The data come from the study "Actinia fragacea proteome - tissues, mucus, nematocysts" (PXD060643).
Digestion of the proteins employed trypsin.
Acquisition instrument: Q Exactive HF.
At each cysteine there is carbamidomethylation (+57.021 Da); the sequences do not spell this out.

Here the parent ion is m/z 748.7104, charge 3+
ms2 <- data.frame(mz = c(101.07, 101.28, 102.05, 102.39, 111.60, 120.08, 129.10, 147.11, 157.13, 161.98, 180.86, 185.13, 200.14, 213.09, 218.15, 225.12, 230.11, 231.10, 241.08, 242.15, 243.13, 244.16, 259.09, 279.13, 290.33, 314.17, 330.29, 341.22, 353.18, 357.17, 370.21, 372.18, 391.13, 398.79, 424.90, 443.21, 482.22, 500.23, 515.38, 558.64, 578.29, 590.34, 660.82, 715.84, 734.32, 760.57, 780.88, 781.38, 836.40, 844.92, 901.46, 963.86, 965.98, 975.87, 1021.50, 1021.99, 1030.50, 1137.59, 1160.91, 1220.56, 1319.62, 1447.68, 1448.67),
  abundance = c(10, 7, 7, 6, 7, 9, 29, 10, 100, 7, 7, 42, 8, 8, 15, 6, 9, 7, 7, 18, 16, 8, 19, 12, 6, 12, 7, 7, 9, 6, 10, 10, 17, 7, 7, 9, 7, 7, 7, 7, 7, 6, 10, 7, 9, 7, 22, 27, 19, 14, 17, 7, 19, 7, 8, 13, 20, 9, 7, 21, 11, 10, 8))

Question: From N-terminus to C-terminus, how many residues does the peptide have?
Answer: The peptide has 19 residues.

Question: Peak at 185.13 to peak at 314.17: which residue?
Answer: They sit 129.04 apart, and that matches glutamate (E) (residue mass 129.04).

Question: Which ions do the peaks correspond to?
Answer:
y1: 147.11
y2: 218.15
y6: 734.32
y10: 1220.56
y11: 1319.62
y12: 1447.68
y13++: 780.88
y14++: 844.92
y15++: 901.46
y16++: 965.98
y17++: 1030.50
b2: 185.13
b3: 314.17
b4: 443.21
y1-H2O: 129.10
y2-H2O: 200.14
y12-NH3++: 715.84
y14-NH3++: 836.40
y17-H2O++: 1021.50
y17-NH3++: 1021.99
a2: 157.13
int LE-H2O: 225.12
int TQ: 230.11
int EE-CO: 231.10
int EE-H2O: 241.08
int LQ: 242.15
int LE: 243.13
int EE: 259.09
int QLQ: 370.21
int LEE: 372.18
int EELQ: 500.23
Imm-Q: 101.07
Imm-E: 102.05
y13++ iso1: 781.38

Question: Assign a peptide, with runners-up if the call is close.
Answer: ALEELQLQVTQKEEEEEAK - 0.99

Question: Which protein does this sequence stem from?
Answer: Radixin-like (LOC116303169, A0A6P8INA7, Actinia tenebrosa), residues 454 to 472; number of other genes with the same peptide: 1.

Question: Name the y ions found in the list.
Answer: y1, y2, y6, y10, y11, y12, y13, y14, y15, y16 and y17.

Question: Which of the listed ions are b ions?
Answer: b2, b3 and b4.